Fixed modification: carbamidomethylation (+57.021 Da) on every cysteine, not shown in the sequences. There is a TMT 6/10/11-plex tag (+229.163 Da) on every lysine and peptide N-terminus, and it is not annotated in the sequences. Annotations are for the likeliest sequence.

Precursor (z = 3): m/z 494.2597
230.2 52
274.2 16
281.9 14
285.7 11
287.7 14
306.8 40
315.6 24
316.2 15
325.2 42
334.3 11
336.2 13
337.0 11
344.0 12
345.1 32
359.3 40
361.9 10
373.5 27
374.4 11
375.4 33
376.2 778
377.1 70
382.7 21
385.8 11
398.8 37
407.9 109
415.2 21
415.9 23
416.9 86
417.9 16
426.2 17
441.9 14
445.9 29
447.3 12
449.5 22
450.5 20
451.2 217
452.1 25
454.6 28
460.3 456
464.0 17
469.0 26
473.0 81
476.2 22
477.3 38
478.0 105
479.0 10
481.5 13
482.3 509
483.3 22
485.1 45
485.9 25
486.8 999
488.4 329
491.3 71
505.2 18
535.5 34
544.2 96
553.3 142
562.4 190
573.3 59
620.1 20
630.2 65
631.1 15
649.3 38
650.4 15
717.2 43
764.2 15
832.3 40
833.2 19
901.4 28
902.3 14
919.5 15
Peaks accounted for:
ion	m/z
y1	376.2
y1 isotope	377.1
b8-H2O++	407.9
b3	415.2
b8++	416.9
b9-H2O++	451.2
y7++	454.6
b9++	460.3
b10-H2O++	486.8
parent-H2O+++	488.4
y2	491.3
b11-H2O++ or y3-H2O	544.2
b11++	553.3
y3	562.4
b5	573.3
y4	649.3
y4 isotope	650.4
b7	717.2
b8	832.3
b8 isotope	833.2
b9-H2O	901.4
b9-H2O isotope	902.3
Candidate sequences:
1. GGAASGSDSADK (almost certain, 99%)
Modifications: only the fixed ones
Measured neutral mass: 1479.757 Da
Residues whose order the peaks leave open: G1-A3, A4-S5, G6-S7

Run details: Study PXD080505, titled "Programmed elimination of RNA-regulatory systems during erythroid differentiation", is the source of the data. Species listed for the study: Homo sapiens and Mus musculus. Enzymatic digestion was performed using trypsin. The data were collected using CID fragmentation. Fragment m/z values are accurate only to about 0.5.